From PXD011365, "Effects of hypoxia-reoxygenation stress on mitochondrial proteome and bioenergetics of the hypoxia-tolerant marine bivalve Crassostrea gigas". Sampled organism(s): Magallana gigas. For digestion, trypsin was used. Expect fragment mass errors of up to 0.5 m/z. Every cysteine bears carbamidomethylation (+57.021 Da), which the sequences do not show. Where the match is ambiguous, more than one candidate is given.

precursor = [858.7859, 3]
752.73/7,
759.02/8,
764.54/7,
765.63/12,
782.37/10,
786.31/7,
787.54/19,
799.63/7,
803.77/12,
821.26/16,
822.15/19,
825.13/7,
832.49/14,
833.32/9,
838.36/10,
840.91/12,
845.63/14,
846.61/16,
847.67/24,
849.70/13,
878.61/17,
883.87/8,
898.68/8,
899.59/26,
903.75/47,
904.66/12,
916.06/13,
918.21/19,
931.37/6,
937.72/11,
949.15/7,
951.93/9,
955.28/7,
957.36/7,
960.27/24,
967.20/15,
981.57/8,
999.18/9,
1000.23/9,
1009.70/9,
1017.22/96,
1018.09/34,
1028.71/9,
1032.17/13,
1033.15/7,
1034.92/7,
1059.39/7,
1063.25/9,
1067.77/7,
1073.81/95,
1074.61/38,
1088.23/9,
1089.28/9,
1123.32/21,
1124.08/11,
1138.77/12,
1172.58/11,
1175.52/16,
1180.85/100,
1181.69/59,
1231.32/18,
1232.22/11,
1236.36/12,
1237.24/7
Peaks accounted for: y13++ = 765.63, y14++ = 822.15, y15++ = 903.75, y16++ = 960.27, y17++ = 1017.22, y18++ = 1073.81, y19++ = 1123.32, y20++ = 1180.85, y21++ = 1231.32, y8-NH3+ = 981.57
Likeliest peptide: LTDVINLYLELMSAHRGEVICK, 90%
Formula: C113H188N30O34S2
Bonds covered: 9 of 21
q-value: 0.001
Residues whose order the peaks leave open: E10-K22